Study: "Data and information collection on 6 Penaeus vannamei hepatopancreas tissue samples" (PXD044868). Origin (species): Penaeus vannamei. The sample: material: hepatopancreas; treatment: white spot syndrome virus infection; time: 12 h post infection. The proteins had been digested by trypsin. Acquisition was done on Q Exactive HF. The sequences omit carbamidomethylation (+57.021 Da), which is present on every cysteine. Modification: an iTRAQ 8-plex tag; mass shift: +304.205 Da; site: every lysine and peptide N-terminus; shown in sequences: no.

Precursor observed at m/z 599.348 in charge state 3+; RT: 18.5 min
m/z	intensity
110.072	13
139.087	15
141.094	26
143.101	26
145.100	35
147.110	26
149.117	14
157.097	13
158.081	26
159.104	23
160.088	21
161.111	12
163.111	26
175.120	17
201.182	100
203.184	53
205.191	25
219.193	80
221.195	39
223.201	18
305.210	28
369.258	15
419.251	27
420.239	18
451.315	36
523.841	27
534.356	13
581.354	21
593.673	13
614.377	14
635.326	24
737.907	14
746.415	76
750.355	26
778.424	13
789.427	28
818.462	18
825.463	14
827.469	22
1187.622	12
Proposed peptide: NTDDKYK
Estimated probability: 0.99
Alternative assignments: nothing close
Modified residues: only the fixed ones | Formula: C58[13C]21H130N19[15N]3O24 | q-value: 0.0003 | Protein: Integrin alpha 8 (C7M84_014185, A0A3R7QHL0) | Measured neutral mass: 1795.022 Da | Order not shown by the fragments: T2-D3
Fragment assignments:
110.072	13	?
139.087	15	?
141.094	26	?
143.101	26	?
145.100	35	?
147.110	26	?
149.117	14	?
157.097	13	?
158.081	26	?
159.104	23	?
160.088	21	?
161.111	12	?
163.111	26	?
175.120	17	?
201.182	100	?
203.184	53	?
205.191	25	?
219.193	80	?
221.195	39	?
223.201	18	?
305.210	28	intact tag
369.258	15	?
419.251	27	b(1)
420.239	18	?
451.315	36	y(1)
523.841	27	y(3)^2+
534.356	13	?
581.354	21	y(4)^2+
593.673	13	prec-17^3+
614.377	14	y(2)
635.326	24	b(3)
737.907	14	?
746.415	76	?
750.355	26	b(4)
778.424	13	?
789.427	28	?
818.462	18	?
825.463	14	?
827.469	22	?
1187.622	12	?